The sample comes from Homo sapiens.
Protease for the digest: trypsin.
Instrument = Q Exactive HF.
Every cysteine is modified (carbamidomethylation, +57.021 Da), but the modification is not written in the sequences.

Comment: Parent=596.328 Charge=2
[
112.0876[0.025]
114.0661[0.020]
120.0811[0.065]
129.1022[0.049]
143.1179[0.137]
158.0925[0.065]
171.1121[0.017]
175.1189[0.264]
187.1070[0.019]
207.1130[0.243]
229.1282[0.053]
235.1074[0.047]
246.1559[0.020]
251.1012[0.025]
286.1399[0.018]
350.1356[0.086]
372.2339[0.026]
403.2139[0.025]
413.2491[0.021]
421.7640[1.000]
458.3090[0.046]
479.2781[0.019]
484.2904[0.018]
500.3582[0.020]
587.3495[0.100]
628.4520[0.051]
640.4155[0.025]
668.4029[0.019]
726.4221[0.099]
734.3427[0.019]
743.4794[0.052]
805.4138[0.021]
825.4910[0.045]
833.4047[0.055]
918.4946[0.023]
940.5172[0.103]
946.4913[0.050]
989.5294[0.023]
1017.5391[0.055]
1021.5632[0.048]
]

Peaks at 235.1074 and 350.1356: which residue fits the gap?
A residue mass of 115.0269, that of aspartate (D), matches the observed gap of 115.0282.

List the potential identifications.
  SFDVREVIAR, probability 0.99

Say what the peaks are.
| m/z | ion |
|---|---|
| 421.7640 | y7++ |
| 175.1189 | y1+ |
| 207.1130 | a2+ |
| 940.5172 | y8-NH3+ |
| 587.3495 | y5+ |
| 726.4221 | y6-NH3+ |
| 350.1356 | b3+ |
| 120.0811 | F immonium |
| 158.0925 | y1-NH3+ |
| 833.4047 | b7+ |
| 1017.5391 | b9+ |
| 229.1282 | y2-NH3+ |
| 946.4913 | b8+ |
| 235.1074 | b2+ |
| 458.3090 | y4+ |
| 825.4910 | y7-NH3+ |
| 372.2339 | y6++ |
| 112.0876 | R-NH3 immonium |
| 413.2491 | y7-NH3++ |
| 246.1559 | y2+ |
| 734.3427 | b6+ |
| 479.2781 | y8++ |
| 484.2904 | internal-VREV |
Probable co-eluting peptide: GIDYDKLIVR (2+), giving b2+ 171.1121, b3+ 286.1399, y4+ 500.3582, y5+ 628.4520, y6+ 743.4794, b7+ 805.4138, b8+ 918.4946, y8+ 1021.5632